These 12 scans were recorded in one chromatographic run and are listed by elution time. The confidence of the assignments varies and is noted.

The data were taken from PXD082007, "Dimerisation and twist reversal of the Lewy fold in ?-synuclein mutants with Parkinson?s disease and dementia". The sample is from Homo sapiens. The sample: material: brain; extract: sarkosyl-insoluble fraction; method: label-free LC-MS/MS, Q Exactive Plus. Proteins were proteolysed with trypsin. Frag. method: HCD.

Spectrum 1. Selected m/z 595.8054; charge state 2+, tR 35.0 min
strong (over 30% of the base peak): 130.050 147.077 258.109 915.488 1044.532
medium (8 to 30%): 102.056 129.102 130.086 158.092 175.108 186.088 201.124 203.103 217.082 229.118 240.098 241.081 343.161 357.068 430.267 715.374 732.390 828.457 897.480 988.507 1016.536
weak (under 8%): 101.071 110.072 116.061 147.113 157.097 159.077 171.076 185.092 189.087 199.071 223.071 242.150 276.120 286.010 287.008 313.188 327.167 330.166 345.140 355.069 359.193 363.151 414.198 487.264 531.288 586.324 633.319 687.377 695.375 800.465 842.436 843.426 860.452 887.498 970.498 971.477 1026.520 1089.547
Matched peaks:
ion	m/z
y1	147.077
y2	276.120
y3	363.151
y7	860.452
y9	988.507
y10	1089.547
b2	203.103
b5	487.264
b7	715.374
b8	828.457
b9	915.488
b10	1044.532
y1-NH3	130.050
y2-H2O	258.109
y3-H2O	345.140
y7-H2O	842.436
y7-NH3	843.426
y9-H2O	970.498
y9-NH3	971.477
b2-H2O	185.092
b9-H2O	897.480
b10-H2O	1026.520
a2	175.108
a7	687.377
a8	800.465
a9	887.498
a10	1016.536
int. TG	159.077
int. SE-CO	189.087
int. SE-H2O	199.071
int. LS	201.124
int. SE	217.082
int. VE	229.118
int. ELS	330.166
immonium Q	101.071
immonium E	102.056
Peptide: TTGARVELSEQ
Conf.: 99%
Runners-up: n/a
Monoisotopic mass: 1189.5939 Da; Backbone bonds with an ion: 8 of 10; Organism: Homo sapiens; Precursor neutral mass: 1189.596 Da

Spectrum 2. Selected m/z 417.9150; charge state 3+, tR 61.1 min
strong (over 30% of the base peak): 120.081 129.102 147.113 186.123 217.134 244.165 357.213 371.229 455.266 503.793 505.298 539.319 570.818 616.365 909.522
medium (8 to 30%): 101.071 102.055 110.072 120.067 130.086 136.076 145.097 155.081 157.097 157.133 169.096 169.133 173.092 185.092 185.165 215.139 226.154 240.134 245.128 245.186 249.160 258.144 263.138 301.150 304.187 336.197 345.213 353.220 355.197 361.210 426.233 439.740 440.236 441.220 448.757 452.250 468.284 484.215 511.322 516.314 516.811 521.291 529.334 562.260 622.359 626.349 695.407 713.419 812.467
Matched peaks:
ion	m/z
y1	147.113
y2	244.165
y3	345.213
y5	529.334
y6	616.365
y7	713.419
y7++	357.213
b2	258.144
b3	371.229
b4	468.284
b5	539.319
y1-H2O	129.102
y1-NH3	130.086
y2-H2O	226.154
y5-H2O	511.322
y7-H2O	695.407
b2-H2O	240.134
b3-H2O	353.220
immonium E	102.055
Peptide: KEIPAPSALTPK
Conf.: 99%
Runners-up: n/a
Monoisotopic mass: 1250.7234 Da; Backbone bonds with an ion: 9 of 11; Organism: Homo sapiens; Precursor neutral mass: 1250.723 Da

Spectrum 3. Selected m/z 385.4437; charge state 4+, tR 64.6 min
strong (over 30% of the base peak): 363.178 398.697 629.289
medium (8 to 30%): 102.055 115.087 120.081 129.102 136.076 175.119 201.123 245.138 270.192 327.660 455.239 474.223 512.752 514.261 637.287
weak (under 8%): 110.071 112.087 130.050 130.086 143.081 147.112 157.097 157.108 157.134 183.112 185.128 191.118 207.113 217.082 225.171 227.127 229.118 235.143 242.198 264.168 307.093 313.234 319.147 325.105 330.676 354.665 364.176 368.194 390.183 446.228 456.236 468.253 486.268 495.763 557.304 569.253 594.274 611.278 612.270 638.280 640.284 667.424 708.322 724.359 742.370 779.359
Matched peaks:
ion	m/z
y1	175.119
y4++	327.660
y5++	363.178
y6++	398.697
y7++	455.239
y8++	512.752
b2	270.192
b4	514.261
b5	629.289
b6	742.370
y1-H2O	157.108
y3-NH3	474.223
y4-NH3	637.287
y4-NH3++	319.147
y5-NH3	708.322
y5-NH3++	354.665
y6-NH3	779.359
y6-NH3++	390.183
b3-NH3	368.194
b5-H2O	611.278
b6-H2O	724.359
a2	242.198
a4	486.268
int. AA-CO	115.087
int. AA	143.081
int. LA-CO	157.134
int. LA	185.128
int. LD-CO	201.123
int. LD	229.118
immonium E	102.055
immonium R-NH3	112.087
immonium Y	136.076
Peptide: RLDEDLAAYC[+57.0215]RR with an M+1 precursor
Conf.: 99%
Runners-up: n/a
Monoisotopic mass: 1536.7467 Da; Backbone bonds with an ion: 7 of 11; Organism: Homo sapiens; Precursor neutral mass: 1537.746 Da (M+1 peak)

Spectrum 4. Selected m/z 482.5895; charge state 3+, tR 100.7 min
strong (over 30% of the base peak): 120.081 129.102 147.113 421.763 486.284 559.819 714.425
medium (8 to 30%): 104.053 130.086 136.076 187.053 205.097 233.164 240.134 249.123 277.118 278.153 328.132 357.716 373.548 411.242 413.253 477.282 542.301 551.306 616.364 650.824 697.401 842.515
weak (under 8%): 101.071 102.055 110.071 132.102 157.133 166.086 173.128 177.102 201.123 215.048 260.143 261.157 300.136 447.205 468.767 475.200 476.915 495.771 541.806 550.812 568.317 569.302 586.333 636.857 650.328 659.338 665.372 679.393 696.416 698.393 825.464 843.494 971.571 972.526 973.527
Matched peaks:
ion	m/z
y1	147.113
y2	261.157
y6	714.425
y6++	357.716
y7	842.515
y7++	421.763
y8	971.571
y8++	486.284
y9++	559.819
y9+++	373.548
y10++	616.364
y10+++	411.242
b2	215.048
b3	328.132
b4	475.200
b11++	650.328
y1-H2O	129.102
y1-NH3	130.086
y3-NH3++	166.086
y6-H2O	696.416
y6-NH3	697.401
y7-NH3++	413.253
y8-H2O++	477.282
y9-H2O++	550.812
y9-NH3++	551.306
a2	187.053
a3	300.136
a4	447.205
p-NH3+++	476.915
int. LS-CO	173.128
int. LS	201.123
int. FE-CO	249.123
int. FE	277.118
int. PRLSN	568.317
immonium E	102.055
immonium F	120.081
b11++ isotope	650.824
Peptide: C[+39.9949]ALFEKPRLSNK
Conf.: 75%
Runners-up: something else (25%)
Precursor neutral mass: 1444.747 Da

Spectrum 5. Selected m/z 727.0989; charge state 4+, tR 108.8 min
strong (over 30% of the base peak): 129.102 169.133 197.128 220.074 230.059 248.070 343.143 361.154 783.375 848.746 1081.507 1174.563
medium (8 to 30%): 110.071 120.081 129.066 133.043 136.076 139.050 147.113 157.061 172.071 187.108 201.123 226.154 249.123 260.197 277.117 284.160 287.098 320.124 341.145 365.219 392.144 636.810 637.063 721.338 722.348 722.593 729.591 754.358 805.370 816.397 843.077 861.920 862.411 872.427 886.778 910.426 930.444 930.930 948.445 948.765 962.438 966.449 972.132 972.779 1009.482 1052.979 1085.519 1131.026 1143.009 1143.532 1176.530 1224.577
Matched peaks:
ion	m/z
y1	147.113
y2	260.197
y15++	805.370
y16++	861.920
y17++	930.444
y19++	1009.482
y21++	1081.507
y21+++	721.338
y22++	1131.026
y22+++	754.358
y23++	1174.563
y23+++	783.375
y24+++	816.397
y25+++	848.746
y25++++	636.810
b2	248.070
b3	361.154
y1-H2O	129.102
b2-H2O	230.059
b3-H2O	343.143
a1	133.043
a2	220.074
p-H2O++++	722.348
p-NH3++++	722.593
int. PV-CO	169.133
int. VS	187.108
int. PV	197.128
int. SL	201.123
int. PVS	284.160
immonium H	110.071
y25++++ isotope	637.063
Peptide: C[+57.0215]SLPVSVGSSAHLSQGLRSC[+57.0215]GGC[+57.0215]GTEIK with an M+1 precursor
Conf.: 90%
Runners-up: n/a
Monoisotopic mass: 2903.3688 Da; Backbone bonds with an ion: 12 of 27; Organism: Homo sapiens; Precursor neutral mass: 2904.366 Da (M+1 peak)

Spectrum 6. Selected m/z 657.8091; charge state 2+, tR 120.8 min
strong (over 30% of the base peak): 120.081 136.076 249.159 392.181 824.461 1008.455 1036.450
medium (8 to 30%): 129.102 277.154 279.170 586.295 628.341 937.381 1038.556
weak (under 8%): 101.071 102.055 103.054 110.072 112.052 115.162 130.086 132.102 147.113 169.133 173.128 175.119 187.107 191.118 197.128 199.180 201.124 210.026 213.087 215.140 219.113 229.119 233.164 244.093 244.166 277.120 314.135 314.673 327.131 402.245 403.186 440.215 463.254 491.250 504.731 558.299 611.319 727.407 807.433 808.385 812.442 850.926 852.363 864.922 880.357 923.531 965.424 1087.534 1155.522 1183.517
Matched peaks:
ion	m/z
y1	132.102
y2	279.170
b2	219.113
b7	880.357
b8	937.381
b9	1036.450
b10	1183.517
a2	191.118
a7	852.363
a9	1008.455
a10	1155.522
immonium E	102.055
immonium F	120.081
Peptide: AFERC[+57.0215]SEGVFL
Conf.: 98%
Runners-up: n/a
Monoisotopic mass: 1313.6074 Da; Backbone bonds with an ion: 5 of 10; Organism: Homo sapiens; Precursor neutral mass: 1313.604 Da

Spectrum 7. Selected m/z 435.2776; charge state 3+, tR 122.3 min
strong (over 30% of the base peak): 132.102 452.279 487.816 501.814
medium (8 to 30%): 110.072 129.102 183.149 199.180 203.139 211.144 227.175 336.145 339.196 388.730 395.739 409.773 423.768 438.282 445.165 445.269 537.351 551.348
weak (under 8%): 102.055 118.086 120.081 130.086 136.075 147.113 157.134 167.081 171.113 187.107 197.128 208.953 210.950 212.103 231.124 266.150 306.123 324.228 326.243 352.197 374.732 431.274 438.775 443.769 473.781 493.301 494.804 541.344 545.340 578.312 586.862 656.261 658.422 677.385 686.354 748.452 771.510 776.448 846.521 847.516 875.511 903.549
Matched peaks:
ion	m/z
y1	132.102
y2	203.139
b2	227.175
b3	326.243
b7	846.521
b7++	423.768
b8	903.549
b8++	452.279
b9++	501.814
b10++	551.348
b11++	586.862
b8-NH3++	443.769
b9-NH3++	493.301
a2	199.180
int. VA	171.113
immonium H	110.072
Peptide: ILVLRNHGVVAL
Conf.: 99%
Runners-up: n/a
Monoisotopic mass: 1302.8136 Da; Backbone bonds with an ion: 7 of 11; Organism: Homo sapiens; Precursor neutral mass: 1302.811 Da

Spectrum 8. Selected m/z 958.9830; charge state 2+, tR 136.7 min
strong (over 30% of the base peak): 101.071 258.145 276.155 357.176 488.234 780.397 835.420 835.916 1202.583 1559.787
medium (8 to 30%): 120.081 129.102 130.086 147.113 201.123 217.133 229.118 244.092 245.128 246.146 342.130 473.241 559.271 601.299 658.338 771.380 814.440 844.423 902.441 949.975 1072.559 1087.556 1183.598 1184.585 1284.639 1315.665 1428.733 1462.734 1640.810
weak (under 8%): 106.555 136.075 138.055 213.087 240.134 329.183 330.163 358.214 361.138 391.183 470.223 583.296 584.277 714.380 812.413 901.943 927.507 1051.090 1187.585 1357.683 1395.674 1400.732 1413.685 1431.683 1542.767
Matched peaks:
ion	m/z
y1	147.113
y2	276.155
y3	391.183
y4	488.234
y5	559.271
y6	658.338
y7	814.440
y9	1087.556
y10	1202.583
y11	1315.665
y12	1462.734
y13	1559.787
y13++	780.397
y14++	844.423
y15++	901.943
b2	229.118
b3	357.176
b5	601.299
b6	714.380
b11	1357.683
b12	1428.733
b14	1640.810
y1-H2O	129.102
y1-NH3	130.086
y2-H2O	258.145
y4-H2O	470.223
y13-NH3	1542.767
y14-H2O++	835.420
y14-NH3++	835.916
b5-NH3	584.277
a2	201.123
a3	329.183
a12	1400.732
p-NH3++	949.975
int. PD	213.087
int. PF-CO	217.133
int. DQ	244.092
int. PF	245.128
int. PDE	342.130
int. PFI	358.214
int. PFID	473.241
immonium Q	101.071
immonium F	120.081
y15++ isotope	902.441
Peptide: LDQPFIDC[+57.0215]IRVAPDEK with an M+1 precursor
Conf.: 99%
Runners-up: n/a
Monoisotopic mass: 1914.9509 Da; Backbone bonds with an ion: 14 of 15; Organism: Homo sapiens; Precursor neutral mass: 1915.951 Da (M+1 peak)

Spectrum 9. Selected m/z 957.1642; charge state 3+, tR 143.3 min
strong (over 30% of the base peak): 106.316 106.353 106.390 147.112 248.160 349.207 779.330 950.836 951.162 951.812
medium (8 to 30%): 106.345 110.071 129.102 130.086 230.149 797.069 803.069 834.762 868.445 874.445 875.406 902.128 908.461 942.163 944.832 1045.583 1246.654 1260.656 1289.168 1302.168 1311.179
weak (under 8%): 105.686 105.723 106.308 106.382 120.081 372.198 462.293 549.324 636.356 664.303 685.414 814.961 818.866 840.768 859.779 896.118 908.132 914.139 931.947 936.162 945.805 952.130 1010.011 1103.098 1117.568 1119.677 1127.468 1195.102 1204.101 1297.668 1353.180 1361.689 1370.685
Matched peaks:
ion	m/z
y1	147.112
y2	248.160
y3	349.207
y4	462.293
y5	549.324
y6	636.356
y10	1119.677
y12++	685.414
y15++	814.961
y19++	1045.583
y20++	1103.098
y24+++	914.139
b4	372.198
b6	664.303
b7	779.330
b10	1127.468
b15++	818.866
b16++	875.406
b17++	931.947
b18++	1010.011
b22++	1204.101
b23++	1260.656
b24++	1311.179
b25++	1361.689
y1-H2O	129.102
y1-NH3	130.086
y2-H2O	230.149
b22-H2O++	1195.102
b24-H2O++	1302.168
b25-NH3++	1353.180
p-H2O+++	950.836
p-NH3+++	951.162
immonium H	110.071
immonium F	120.081
Peptide: AGSRYEDFSNLGTTHLLRLTSSLTTK with an M+1 precursor
Conf.: 99%
Runners-up: n/a
Monoisotopic mass: 2867.4777 Da; Backbone bonds with an ion: 17 of 25; Organism: Homo sapiens; Precursor neutral mass: 2868.471 Da (M+1 peak)

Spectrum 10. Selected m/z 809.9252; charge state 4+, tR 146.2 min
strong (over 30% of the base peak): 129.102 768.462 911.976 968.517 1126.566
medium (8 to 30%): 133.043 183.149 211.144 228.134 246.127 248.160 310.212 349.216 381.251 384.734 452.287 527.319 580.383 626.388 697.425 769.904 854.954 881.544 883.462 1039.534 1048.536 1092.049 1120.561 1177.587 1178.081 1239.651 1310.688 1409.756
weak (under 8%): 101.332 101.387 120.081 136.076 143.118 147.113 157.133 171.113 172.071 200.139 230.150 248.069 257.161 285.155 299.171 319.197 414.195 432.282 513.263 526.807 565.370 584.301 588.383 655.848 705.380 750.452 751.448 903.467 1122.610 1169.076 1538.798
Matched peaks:
ion	m/z
y1	147.113
y2	248.160
y3	319.197
y4	432.282
y5	588.383
y6	751.448
y8	1039.534
y9	1126.566
y10	1239.651
y11	1310.688
y11++	655.848
y12	1409.756
y12++	705.380
y13	1538.798
y13++	769.904
y15++	854.954
y16++	883.462
y17++	911.976
y18++	968.517
y19++	1048.536
y20++	1092.049
y21++	1120.561
y22++	1178.081
b5	527.319
b6	626.388
b7	697.425
b7++	349.216
b8	768.462
b8++	384.734
b9	881.544
y1-H2O	129.102
y2-H2O	230.150
y17-NH3++	903.467
y22-H2O++	1169.076
b3-H2O	299.171
b8-H2O	750.452
b12-H2O	1122.610
int. VA-CO	143.118
int. VA	171.113
int. GGG	172.071
int. PI-CO	183.149
int. PI	211.144
int. LGG	228.134
int. SC[+57.0215]	248.069
int. LGGG	285.155
int. PIV	310.212
int. PIVA	381.251
int. PIVAA	452.287
int. PIVAAI	565.370
immonium C(cam)	133.043
immonium Y	136.076
Peptide: STKPIVAAIN[+0.9840]GSC[+57.0215]LGGGLEVAISC[+57.0215]QYRIATK with an M+1 precursor
Conf.: 85%
Runners-up: something else (15%)
Monoisotopic mass: 3234.6741 Da; Backbone bonds with an ion: 24 of 30; Organism: Homo sapiens; Precursor neutral mass: 3235.672 Da (M+1 peak)

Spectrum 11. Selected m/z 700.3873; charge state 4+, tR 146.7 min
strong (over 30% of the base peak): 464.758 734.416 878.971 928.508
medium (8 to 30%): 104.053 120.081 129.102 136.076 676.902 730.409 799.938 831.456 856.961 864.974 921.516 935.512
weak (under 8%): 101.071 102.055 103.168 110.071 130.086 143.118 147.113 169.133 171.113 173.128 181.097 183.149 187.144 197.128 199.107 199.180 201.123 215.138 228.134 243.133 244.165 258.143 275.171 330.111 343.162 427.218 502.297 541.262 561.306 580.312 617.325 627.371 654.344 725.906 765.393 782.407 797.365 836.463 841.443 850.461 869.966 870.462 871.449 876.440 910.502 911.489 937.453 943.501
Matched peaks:
ion	m/z
y1	147.113
y2	275.171
y4	502.297
y5	617.325
y6	730.409
y7	831.456
y8	928.508
y8++	464.758
b11++	627.371
b12++	676.902
b13++	734.416
b14++	799.938
b15++	850.461
b16++	878.971
b17++	935.512
y1-H2O	129.102
y1-NH3	130.086
y2-NH3	258.143
y8-H2O	910.502
y8-NH3	911.489
b13-NH3++	725.906
b16-H2O++	869.966
b16-NH3++	870.462
int. LG-CO	143.118
int. LG	171.113
int. LS-CO	173.128
int. PT-H2O	181.097
int. TL-CO	187.144
int. TL-H2O	197.128
int. PT	199.107
int. LS	201.123
int. TL	215.138
int. NL	228.134
int. LDN	343.162
int. PTLD	427.218
int. PTLDN	541.262
int. PTLDNL	654.344
immonium Q	101.071
immonium E	102.055
immonium M	104.053
Peptide: RLGVEQLRLSTVDMTGIPTLDNLQK with an M+1 precursor
Conf.: 99%
Runners-up: n/a
Monoisotopic mass: 2796.5168 Da; Backbone bonds with an ion: 13 of 24; Organism: Homo sapiens; Precursor neutral mass: 2797.520 Da (M+1 peak)

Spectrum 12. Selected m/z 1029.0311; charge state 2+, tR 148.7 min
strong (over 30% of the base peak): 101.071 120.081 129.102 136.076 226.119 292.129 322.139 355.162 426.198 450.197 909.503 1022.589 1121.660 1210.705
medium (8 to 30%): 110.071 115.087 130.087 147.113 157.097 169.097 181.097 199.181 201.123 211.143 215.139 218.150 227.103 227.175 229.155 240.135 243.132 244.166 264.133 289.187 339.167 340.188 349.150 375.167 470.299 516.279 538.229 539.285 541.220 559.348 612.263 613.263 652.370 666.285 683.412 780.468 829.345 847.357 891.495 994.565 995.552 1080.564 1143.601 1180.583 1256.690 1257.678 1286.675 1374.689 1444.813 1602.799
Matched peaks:
ion	m/z
y5	559.348
y12	1210.705
y14	1444.813
b3	322.139
b4	450.197
b5	613.263
b7	847.357
b7-H2O	829.345
int. PEL	340.188
int. GYQ	349.150
int. KEIV	470.299
int. PELGAA	539.285
immonium Q	101.071
immonium F	120.081
immonium Y	136.076
Peptide: TGYQYSFPELGAALKEIVA
Conf.: 70%
Runners-up: something else (30%)
Precursor neutral mass: 2056.048 Da